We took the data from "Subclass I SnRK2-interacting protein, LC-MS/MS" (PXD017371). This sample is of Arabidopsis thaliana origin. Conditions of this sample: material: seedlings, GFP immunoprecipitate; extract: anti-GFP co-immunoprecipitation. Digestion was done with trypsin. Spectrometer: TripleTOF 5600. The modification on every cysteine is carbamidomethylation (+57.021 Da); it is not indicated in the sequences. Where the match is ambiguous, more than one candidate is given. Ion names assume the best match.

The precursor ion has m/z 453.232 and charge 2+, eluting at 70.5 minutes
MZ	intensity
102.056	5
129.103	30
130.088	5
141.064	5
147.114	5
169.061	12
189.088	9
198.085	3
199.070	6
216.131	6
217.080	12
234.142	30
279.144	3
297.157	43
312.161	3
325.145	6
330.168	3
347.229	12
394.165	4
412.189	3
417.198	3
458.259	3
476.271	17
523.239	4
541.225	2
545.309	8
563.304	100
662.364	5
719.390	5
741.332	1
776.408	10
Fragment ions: [(147.114, "y1"), (234.142, "y2"), (347.229, "y3"), (476.271, "y4"), (563.304, "y5"), (662.364, "y6"), (719.390, "y7"), (776.408, "y8"), (129.103, "y1-H2O"), (130.088, "y1-NH3"), (216.131, "y2-H2O"), (458.259, "y4-H2O"), (169.061, "b2-H2O"), (325.145, "b4-H2O"), (412.189, "b5-H2O"), (541.225, "b6-H2O"), (741.332, "b8-H2O"), (102.056, "a1"), (189.088, "internal SE-CO"), (199.070, "internal SE-H2O"), (217.080, "internal SE"), (417.198, "internal SELS")]
Proposed peptide: EGGVSELSK (almost certain, 99%)
Modifications: none | Cleavages seen: 8 of 8 | Neutral mass: 904.449 Da